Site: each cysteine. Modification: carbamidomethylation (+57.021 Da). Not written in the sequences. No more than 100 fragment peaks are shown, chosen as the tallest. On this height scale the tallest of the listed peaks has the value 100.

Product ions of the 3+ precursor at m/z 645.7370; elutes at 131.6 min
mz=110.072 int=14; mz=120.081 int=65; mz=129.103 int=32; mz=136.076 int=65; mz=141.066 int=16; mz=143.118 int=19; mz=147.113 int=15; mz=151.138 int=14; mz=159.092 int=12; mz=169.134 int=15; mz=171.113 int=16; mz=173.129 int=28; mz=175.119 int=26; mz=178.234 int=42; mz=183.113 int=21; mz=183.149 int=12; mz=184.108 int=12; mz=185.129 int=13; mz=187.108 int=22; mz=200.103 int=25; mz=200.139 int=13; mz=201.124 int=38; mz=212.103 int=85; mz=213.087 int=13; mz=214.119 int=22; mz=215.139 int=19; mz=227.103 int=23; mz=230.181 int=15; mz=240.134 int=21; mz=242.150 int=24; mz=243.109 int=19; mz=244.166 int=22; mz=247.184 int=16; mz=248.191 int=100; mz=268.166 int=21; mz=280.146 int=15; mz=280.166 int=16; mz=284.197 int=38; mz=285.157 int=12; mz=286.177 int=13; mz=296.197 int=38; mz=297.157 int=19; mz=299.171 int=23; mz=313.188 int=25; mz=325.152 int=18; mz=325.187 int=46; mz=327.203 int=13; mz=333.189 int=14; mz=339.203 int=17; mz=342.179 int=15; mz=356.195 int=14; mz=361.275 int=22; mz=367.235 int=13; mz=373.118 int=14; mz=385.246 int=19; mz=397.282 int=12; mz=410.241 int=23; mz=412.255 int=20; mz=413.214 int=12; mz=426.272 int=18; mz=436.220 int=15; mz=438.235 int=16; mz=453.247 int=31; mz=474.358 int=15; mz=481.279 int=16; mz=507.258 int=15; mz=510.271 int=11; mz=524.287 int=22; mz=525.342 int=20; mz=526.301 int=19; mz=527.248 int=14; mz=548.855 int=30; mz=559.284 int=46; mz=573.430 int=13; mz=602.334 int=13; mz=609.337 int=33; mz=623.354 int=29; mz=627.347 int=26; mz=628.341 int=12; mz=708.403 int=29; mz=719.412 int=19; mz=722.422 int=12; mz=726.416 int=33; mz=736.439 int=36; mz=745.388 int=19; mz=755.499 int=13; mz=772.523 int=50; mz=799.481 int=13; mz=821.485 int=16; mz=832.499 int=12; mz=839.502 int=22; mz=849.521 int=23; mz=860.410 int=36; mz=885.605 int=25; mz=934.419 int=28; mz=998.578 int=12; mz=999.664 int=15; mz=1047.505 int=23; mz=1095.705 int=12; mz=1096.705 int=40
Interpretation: VTIAQGGVLPNIQAVLLPK[Label:2H(4)] (confidence 0.99)
Molecular formula: C89H151[2H]4N23O24
Mass error: +1.3 ppm
Matched intensity: 44%
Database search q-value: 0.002
Measured neutral mass: 1934.189 Da
Ions assigned:
y2 248.191
y7 772.523
LPN internal 325.187
y10 1096.705
b2 201.124
b3-H2O 296.197
AVL internal 284.197
b8 726.416
b7-H2O 609.337
PNIQ internal 453.247
y10++ 548.855
b8-H2O 708.403
PNIQAV internal 623.354
a2 173.129
b7 627.347
IAQ internal 313.188
y8 885.605
QAV internal 299.171
b9 839.502
GGV internal 214.119
y3 361.275
PNIQA internal 524.287
b2-H2O 183.113
TIA-H2O internal 268.166
IQAV internal 412.255
b4 385.246
QGG internal 243.109
b9-H2O 821.485
y4 474.358
y2-H2O 230.181
QGGV internal 342.179
y1 151.138
NIQ internal 356.195
y7-NH3 755.499
y5 573.430
GGVL internal 327.203
TIA internal 286.177
b4-H2O 367.235
AVLL internal 397.282

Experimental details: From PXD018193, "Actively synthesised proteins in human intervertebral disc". The biological material was derived from Homo sapiens. The sample: material: nucleus pulposus; clinical group: adolescent idiopathic scoliosis (young, non-degenerated); treatment: ex vivo explant culture with heavy arginine and lysine in hypoxia (1% oxygen); time: 7 days; medium: arginine- and lysine-free alpha-MEM with 10% dialysed FBS, Arg6 and Lys4. Proteolytic enzyme: trypsin. MS instrument: Orbitrap Fusion Lumos | fragmentation: HCD.